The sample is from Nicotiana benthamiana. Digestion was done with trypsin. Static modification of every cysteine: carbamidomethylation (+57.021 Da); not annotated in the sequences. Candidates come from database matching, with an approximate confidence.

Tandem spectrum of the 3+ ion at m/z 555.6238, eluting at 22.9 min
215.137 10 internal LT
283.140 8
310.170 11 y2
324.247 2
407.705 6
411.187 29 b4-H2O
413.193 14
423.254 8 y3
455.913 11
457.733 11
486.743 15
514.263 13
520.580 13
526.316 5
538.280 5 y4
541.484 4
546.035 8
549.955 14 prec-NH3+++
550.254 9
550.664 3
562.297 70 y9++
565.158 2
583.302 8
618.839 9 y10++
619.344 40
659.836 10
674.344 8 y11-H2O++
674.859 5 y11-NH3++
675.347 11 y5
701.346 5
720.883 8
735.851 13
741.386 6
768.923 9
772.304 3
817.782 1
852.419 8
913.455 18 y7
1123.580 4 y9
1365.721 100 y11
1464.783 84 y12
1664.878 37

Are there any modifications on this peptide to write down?
No modification to report.

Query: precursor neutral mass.
Computed: 1663.850 Da. Method: (m/z − 1.00728) × 3.

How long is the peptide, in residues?
14 residues in total.

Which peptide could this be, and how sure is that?
  EAVELPLTHHDLYK - 99%

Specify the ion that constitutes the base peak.
m/z 1365.721: y11, the last 11 residues (ELPLTHHDLYK), charge 1+.